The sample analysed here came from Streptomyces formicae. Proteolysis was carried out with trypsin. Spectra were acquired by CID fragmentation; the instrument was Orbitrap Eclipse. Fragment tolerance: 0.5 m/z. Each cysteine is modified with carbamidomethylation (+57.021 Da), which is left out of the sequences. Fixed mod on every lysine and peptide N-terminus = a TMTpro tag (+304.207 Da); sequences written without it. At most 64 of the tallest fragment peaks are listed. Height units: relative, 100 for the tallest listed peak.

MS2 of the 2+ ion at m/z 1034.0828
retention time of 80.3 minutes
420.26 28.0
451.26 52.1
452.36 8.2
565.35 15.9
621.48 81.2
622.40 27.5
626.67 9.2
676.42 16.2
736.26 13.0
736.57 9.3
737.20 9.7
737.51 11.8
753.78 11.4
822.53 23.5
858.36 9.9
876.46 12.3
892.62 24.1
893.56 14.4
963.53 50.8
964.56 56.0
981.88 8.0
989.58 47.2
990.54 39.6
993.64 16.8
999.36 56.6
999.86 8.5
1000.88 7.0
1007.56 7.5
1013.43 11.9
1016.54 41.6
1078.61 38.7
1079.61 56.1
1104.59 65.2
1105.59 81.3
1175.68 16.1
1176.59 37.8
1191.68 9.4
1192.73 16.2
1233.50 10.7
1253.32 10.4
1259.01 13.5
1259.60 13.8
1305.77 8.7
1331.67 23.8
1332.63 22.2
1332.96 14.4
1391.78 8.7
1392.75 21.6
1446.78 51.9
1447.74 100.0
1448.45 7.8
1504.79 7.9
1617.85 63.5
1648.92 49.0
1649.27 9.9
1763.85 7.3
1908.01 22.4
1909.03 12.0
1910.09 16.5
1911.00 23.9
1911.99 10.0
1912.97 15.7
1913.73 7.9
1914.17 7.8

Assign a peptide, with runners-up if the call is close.
DGAQSLIDAGVDGIK
Estimated confidence: 0.99
Also possible: none

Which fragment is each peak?
420.26: b1, 451.26: y1, 452.36: y1 M+1, 621.48: y3, 622.40: y3 M+1, 676.42: b4, 736.57: y4, 858.36: b6-H2O, 876.46: b6, 892.62: y6, 893.56: y6 M+1, 963.53: y7, 989.58: b7, 1078.61: y8, 1104.59: b8, 1175.68: b9, 1191.68: y9, 1331.67: b11, 1332.63: b11 M+1, 1391.78: y11, 1446.78: b12

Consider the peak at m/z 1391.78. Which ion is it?
The ion at m/z 1391.78 is y11, corresponding to the last 11 residues (SLIDAGVDGIK), charge 1+.

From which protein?
Inosine-5'-monophosphate dehydrogenase (guaB, A0A291QED6), residues 289 to 303.

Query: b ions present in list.
b1, b4, b6, b7, b8, b9, b11 and b12.